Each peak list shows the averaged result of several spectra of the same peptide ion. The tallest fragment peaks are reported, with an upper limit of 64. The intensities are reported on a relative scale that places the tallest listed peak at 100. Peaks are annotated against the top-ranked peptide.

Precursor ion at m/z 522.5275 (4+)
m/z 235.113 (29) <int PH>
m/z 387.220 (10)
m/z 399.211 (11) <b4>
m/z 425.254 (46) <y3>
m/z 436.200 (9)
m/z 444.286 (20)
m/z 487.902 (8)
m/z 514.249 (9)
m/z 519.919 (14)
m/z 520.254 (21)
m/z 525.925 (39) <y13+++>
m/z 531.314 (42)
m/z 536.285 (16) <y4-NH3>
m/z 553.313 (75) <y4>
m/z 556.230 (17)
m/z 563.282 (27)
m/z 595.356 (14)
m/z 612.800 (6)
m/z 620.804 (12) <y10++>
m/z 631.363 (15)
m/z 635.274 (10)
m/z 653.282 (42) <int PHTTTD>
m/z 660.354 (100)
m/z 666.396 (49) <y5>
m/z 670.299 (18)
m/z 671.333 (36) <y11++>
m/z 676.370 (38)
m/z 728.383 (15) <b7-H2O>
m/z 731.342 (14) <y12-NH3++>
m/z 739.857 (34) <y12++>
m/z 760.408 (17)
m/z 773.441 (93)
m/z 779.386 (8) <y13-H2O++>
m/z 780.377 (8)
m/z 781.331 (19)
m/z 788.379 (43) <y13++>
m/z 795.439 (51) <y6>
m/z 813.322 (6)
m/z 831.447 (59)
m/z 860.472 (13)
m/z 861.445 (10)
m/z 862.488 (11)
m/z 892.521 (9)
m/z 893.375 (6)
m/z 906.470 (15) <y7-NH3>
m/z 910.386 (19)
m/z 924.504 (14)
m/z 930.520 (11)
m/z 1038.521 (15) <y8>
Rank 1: N(+0.98)GLLLPHTTTDQELQHLR
Assignment confidence: confident
Modified residues: deamidation on N1
Formula: C90H147N27O30
Calculated mass: 2086.0807 Da
Share of listed intensity explained: 45%
Backbone bonds with an ion: 10 of 17

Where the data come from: The sample was taken from Zea mays. Fragmentation = CID.